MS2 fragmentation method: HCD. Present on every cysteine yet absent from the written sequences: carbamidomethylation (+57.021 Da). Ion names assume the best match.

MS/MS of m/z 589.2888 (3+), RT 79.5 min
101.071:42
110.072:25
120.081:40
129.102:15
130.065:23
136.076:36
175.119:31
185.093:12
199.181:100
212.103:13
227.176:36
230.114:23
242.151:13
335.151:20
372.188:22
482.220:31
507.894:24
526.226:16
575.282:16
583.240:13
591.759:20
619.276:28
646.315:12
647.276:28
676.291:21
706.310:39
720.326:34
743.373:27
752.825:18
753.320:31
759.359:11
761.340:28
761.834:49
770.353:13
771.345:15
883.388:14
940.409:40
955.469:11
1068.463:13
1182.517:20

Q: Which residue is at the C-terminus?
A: Arginine, written R.

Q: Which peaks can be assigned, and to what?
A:
175.119  y1 +R
335.151  y2 +C
482.220  y3 +F
619.276  y4 +H
720.326  y5 +T
883.388  y6 +Y
940.409  y7 +G
1068.463  y8 +Q
1182.517  y9 +N
591.759  y9²⁺
706.310  y11²⁺ +TQ
227.176  b2 +LL
526.226  y8-NH3²⁺
583.240  y9-NH3²⁺
647.276  y10-NH3²⁺
761.340  y12-H2O²⁺
761.834  y12-NH3²⁺
199.181  a2
212.103  int. QT-H2O
230.114  int. QT
242.151  int. LQ
101.071  Imm-Q
110.072  Imm-H
120.081  Imm-F
136.076  Imm-Y

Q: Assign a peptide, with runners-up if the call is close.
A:
1. LLQTQNQGYTHFCR: 0.99

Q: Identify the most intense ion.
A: Ion: a2. m/z: 199.181. Corresponds to the first 2 residues (LL), charge 1+, minus CO.